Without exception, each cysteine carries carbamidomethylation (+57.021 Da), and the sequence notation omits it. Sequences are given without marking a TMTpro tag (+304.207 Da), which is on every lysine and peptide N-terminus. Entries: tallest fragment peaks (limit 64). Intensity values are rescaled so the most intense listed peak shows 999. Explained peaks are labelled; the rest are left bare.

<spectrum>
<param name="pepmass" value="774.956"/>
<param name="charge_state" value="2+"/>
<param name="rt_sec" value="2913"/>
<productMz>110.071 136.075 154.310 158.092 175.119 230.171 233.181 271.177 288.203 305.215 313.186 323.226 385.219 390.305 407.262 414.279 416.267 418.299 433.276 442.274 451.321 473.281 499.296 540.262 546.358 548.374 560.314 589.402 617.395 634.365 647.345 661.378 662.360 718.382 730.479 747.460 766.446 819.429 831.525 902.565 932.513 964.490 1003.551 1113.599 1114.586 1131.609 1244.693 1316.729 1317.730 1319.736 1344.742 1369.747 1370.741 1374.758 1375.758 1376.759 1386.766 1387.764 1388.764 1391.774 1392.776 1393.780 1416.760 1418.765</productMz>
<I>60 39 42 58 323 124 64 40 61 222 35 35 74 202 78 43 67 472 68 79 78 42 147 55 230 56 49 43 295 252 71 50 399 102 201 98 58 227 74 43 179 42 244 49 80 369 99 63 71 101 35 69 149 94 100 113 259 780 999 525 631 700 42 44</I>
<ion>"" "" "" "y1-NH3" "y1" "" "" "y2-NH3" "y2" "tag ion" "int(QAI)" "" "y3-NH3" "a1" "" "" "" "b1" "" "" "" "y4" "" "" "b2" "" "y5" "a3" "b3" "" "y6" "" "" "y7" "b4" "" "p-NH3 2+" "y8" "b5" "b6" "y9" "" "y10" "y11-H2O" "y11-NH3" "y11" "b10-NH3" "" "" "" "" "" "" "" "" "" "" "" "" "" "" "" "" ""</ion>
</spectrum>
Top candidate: LQAITASSANLR
Assignment confidence: very strong
Chemical formula: C60[13C]7H118N18[15N]2O21 | Theoretical neutral mass: 1547.8956 Da | Explained intensity: 37% | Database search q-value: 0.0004 | From protein: Lysine-specific demethylase 2A (KDM2A, Q9Y2K7) | Position in protein: 819-830

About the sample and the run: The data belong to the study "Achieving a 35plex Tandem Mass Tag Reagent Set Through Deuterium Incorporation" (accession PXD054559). Source species: Homo sapiens. Conditions of this sample: material: cells. The enzyme used for digestion was trypsin. Which fragmentation method? HCD.